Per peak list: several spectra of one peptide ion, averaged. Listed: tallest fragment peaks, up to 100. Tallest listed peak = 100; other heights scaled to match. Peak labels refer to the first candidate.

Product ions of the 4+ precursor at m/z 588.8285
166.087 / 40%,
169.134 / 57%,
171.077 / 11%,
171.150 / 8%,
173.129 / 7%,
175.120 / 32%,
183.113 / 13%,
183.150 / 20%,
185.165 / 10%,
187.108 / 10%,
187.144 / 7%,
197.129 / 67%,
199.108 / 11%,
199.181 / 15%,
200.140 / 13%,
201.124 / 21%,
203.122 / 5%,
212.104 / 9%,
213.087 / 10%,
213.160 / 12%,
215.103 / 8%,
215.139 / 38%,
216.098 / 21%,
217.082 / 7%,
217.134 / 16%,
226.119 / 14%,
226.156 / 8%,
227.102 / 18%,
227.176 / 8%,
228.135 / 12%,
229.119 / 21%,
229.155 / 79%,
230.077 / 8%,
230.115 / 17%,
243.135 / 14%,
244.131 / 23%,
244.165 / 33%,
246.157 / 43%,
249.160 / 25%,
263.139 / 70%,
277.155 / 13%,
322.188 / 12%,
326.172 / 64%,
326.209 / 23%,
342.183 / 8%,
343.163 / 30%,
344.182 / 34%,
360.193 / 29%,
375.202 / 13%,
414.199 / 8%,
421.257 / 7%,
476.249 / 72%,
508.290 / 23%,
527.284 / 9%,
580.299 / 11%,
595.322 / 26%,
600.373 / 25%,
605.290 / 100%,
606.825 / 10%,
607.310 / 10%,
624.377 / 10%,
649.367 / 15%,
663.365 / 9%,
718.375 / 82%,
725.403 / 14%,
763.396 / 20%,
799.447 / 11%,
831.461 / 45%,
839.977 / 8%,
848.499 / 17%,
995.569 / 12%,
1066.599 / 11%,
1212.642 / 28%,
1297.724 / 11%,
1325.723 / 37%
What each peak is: y5 605.290, y6 718.375, y4 476.249, int. LET-H2O 326.172, y7 831.461, y2 246.157, b12 1325.723, int. LET 344.182, y1 175.120, b3 343.163, b11 1212.642, b2 229.119, a2 201.124, y4-NH3^2 230.115, y3 375.202, a12 1297.724, b11^2 606.825, b5 527.284, b12^2 663.365, int. DNLA 414.199, y15^2 839.977
Peptide: LDNLAFPLRDGIPVLLETEAR - 99%
Mods: none; Backbone bonds with an ion: 13 of 20; Protein match: UPF0434 protein YcaR (ycaR, P0AAZ7); Protein positions: 31-51; Organism: Escherichia coli; Order not fixed by the main ion series: L1-D2, L4-A5, P7-G11, P13-V14

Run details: Sample from Escherichia coli. The technique used to fragment the peptides was HCD.